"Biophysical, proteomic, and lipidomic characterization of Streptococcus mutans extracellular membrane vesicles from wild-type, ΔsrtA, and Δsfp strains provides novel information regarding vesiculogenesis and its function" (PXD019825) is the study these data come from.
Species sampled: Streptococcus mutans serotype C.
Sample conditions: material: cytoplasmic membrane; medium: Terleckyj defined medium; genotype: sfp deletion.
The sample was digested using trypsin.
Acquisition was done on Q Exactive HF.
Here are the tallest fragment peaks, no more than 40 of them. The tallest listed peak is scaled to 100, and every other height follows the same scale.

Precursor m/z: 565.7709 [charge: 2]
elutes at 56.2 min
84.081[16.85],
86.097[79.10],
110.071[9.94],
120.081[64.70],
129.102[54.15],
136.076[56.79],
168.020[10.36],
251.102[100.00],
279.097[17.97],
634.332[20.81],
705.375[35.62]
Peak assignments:
634.332 y6
705.375 y7
279.097 b2
129.102 y1-H2O
251.102 a2
84.081 imm(K-NH3)
120.081 imm(F)
136.076 imm(Y)
Possible sequences: {"DYFAVSDSVK": "90%"}
PTMs: none; Elemental formula: C51H75N11O18; Mass error: -1.7 ppm; Explained intensity: 79%; Species: Streptococcus mutans; Residues the ladder does not order: D1-Y2, V5-K10